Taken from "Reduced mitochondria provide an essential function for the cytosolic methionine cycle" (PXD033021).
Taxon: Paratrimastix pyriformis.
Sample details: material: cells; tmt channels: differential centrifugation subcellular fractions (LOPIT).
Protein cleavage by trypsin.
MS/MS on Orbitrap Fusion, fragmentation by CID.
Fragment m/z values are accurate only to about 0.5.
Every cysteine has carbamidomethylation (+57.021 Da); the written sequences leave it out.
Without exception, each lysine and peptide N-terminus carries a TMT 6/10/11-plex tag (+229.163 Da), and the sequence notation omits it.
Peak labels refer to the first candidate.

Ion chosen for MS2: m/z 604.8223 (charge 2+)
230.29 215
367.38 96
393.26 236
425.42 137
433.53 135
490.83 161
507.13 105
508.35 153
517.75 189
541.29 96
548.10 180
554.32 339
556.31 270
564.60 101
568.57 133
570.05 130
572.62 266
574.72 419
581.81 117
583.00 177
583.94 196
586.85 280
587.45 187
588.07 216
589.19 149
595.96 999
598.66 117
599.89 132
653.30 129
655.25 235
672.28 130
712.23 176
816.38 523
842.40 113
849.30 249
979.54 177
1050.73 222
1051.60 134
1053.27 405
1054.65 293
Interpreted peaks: y5 (554.32), y6 (653.30), y7 (816.38), b1 (393.26), b2 (556.31), b3 (655.25), b4 (712.23), b5 (849.30), b5++ (425.42), parent-H2O++ (595.96)
Possible sequences:
* YYVGHQGR, near certain, 99%
Mods: only the fixed ones
Calculated monoisotopic mass: 1207.6301 Da
Mass error: -0.0 ppm
Bonds covered: 5 of 7
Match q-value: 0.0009